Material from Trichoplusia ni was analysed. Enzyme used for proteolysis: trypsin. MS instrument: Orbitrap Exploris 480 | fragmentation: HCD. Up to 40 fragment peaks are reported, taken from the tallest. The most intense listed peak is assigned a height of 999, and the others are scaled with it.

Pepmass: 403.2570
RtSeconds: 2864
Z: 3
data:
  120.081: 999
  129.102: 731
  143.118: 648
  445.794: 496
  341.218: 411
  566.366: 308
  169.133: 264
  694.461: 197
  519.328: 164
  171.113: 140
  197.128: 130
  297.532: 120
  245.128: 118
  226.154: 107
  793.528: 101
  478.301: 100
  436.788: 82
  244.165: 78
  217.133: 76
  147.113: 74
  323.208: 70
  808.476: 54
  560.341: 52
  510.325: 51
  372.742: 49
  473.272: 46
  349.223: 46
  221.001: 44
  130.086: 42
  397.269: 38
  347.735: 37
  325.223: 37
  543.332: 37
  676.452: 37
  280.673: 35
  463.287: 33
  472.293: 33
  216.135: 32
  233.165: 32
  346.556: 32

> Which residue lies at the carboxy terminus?
K = lysine.

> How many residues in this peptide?
It contains 11 residues.

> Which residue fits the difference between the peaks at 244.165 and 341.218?
Spacing 97.053 -> proline (P), residue mass 97.053.

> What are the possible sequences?
GLFPVKPKPPK (confident, 99%)

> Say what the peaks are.
| m/z | ion |
|---|---|
| 120.081 | F immonium |
| 129.102 | y1-H2O |
| 143.118 | a2 |
| 445.794 | y8++ |
| 341.218 | y3 |
| 566.366 | y5 |
| 169.133 | int(PV-CO) |
| 694.461 | y6 |
| 519.328 | y9++ |
| 171.113 | b2 |
| 197.128 | int(PV) |
| 297.532 | y8+++ |
| 245.128 | int(FP) |
| 226.154 | y2-H2O |
| 793.528 | y7 |
| 244.165 | y2 |
| 217.133 | int(FP-CO) |
| 147.113 | y1 |
| 323.208 | y3-H2O |
| 130.086 | y1-NH3 |
| 397.269 | y7++ |
| 347.735 | y6++ |
| 325.223 | int(PVK) |
| 472.293 | int(FPVK) |
| 346.556 | y9+++ |